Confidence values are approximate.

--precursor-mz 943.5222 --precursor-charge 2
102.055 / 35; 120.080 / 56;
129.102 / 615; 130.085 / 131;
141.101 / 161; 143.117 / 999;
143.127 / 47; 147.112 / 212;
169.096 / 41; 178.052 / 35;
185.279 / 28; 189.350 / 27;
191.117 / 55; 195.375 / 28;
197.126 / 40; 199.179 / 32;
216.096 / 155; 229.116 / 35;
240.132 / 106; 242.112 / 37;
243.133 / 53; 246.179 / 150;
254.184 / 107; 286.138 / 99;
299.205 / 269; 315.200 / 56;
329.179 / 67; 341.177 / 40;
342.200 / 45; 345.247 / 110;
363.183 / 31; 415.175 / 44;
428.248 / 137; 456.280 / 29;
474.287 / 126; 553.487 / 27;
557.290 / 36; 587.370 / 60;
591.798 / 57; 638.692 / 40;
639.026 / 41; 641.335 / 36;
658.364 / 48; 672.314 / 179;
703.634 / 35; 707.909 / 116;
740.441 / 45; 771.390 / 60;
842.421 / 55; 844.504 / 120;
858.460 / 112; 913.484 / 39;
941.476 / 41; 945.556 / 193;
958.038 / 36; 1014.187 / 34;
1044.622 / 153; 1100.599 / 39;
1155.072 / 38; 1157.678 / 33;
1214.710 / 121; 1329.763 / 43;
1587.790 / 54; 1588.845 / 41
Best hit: [Carbamidomethyl]-IKEEDGIVTGTVIEVVK [0.90]
Modifications: carbamidomethylation on the N-terminus
Molecular formula: C83H144N20O29
Theoretical neutral mass: 1885.0408 Da
Matched intensity: 70%
Protein match: Small ribosomal subunit protein bS1 (rpsA, Q9S2K5)
Precursor neutral mass: 1885.030 Da
Peak assignments: {"147.112": "y_1 +K", "246.179": "y_2 +V", "345.247": "y_3 +V", "474.287": "y_4 +E", "587.370": "y_5 +I", "844.504": "y_8 +GTV", "945.556": "y_9 +T", "1044.622": "y_10 +V", "1214.710": "y_12 +GI", "1329.763": "y_13 +D", "858.460": "y_16++ +KEE", "299.205": "b_2 +[Carbamidomethyl]-IK", "428.248": "b_3 +E", "557.290": "b_4 +E", "672.314": "b_5 +D", "842.421": "b_7 +GI", "941.476": "b_8 +V", "771.390": "b_14++", "129.102": "y_1-H2O", "130.085": "y_1-NH3", "456.280": "y_4-H2O", "591.798": "b_11-H2O++", "641.335": "b_12-H2O++", "143.117": "a_1", "229.116": "int(EV)", "243.133": "int(IE)", "286.138": "int(DGI)", "342.200": "int(VIE)", "102.055": "E immonium"}

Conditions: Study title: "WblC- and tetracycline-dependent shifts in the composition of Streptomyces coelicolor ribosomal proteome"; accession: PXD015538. The biological material was derived from Streptomyces coelicolor A3(2). Conditions of this sample: strain: A3(2); material: 70S ribosome fraction; genotype: wblC deletion mutant; treatment: tetracycline; dose: 0.25 µg/ml; time: 2 h. Proteins were subjected to digestion with trypsin. The mass spectrometer used was Q Exactive, with HCD as the fragmentation method.